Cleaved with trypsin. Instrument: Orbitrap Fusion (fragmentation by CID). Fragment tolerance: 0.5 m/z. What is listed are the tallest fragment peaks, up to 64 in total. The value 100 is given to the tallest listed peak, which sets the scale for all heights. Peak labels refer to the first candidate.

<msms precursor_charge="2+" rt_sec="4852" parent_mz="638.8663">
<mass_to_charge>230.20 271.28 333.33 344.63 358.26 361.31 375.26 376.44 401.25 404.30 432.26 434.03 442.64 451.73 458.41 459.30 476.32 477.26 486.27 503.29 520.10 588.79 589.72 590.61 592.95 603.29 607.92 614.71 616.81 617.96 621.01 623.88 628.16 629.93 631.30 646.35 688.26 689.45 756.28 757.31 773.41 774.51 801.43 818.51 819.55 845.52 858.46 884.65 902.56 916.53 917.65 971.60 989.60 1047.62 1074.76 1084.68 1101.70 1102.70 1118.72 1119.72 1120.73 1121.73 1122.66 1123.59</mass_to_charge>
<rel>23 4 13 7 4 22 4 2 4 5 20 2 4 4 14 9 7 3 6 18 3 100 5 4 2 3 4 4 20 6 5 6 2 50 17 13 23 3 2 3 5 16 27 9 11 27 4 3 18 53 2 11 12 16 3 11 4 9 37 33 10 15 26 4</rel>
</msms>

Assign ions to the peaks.
y3 375.26
y4 476.32
y6 646.35
y7 774.51
y8 845.52
y9 916.53
b1 361.31
b2 432.26
b3 503.29
b4 631.30
b5 688.26
b6 801.43
b7 902.56
b8 989.60
b9 1102.70
y2-NH3 271.28
y3-NH3 358.26
y7-H2O 756.28
b8-H2O 971.60
b9-H2O 1084.68
a1 333.33
a2 404.30
a4 603.29
parent-H2O(2+) 629.93
b5 13C 689.45
y9 13C 917.65

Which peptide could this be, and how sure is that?
[TMT6plex]-MAAQGLTSLR
Conf.: 99%
Close rivals: none found

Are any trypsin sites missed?
Zero.